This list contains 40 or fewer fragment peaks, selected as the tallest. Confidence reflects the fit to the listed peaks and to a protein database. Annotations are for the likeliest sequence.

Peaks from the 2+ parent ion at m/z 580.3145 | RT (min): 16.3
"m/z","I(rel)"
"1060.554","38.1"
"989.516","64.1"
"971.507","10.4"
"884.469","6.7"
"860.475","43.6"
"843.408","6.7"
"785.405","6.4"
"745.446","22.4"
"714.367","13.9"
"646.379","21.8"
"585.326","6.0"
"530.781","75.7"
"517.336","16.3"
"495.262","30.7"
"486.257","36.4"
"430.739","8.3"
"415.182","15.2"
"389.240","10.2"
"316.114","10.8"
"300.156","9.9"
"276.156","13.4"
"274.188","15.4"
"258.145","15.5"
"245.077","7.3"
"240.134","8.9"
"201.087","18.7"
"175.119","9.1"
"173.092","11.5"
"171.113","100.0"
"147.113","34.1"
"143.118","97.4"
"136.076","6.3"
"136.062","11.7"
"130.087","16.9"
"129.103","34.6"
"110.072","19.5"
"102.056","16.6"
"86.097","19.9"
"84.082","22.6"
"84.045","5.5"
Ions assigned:
m/z 84.045: immonium E-H2O
m/z 84.082: immonium K-NH3
m/z 86.097: immonium L/I
m/z 102.056: immonium E
m/z 129.103: y1-H2O
m/z 130.087: y1-NH3
m/z 143.118: a2
m/z 147.113: y1
m/z 171.113: b2
m/z 173.092: internal AE-CO
m/z 201.087: internal AE
m/z 245.077: internal ED
m/z 258.145: y2-H2O
m/z 276.156: y2
m/z 300.156: b3
m/z 316.114: internal AED
m/z 389.240: y3
m/z 415.182: b4
m/z 430.739: y7 2+
m/z 486.257: y8-H2O 2+
m/z 495.262: y8 2+
m/z 517.336: y4
m/z 530.781: y9 2+
m/z 646.379: y5
m/z 745.446: y6
m/z 860.475: y7
m/z 884.469: b8
m/z 971.507: y8-H2O
m/z 989.516: y8
m/z 1060.554: y9
Candidate peptides:
1. VAEDVEKIEK	firm, 99%
Mods: none | Theoretical neutral mass: 1158.6132 Da | Explained intensity: 89% | Cleavages seen: 9 of 9 | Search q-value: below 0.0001 | Measured neutral mass: 1158.614 Da

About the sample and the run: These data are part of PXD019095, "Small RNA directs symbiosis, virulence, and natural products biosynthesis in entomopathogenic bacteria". This one is from Photorhabdus laumondii. The digest was prepared with trypsin. Measurements were performed with Q Exactive as the instrument.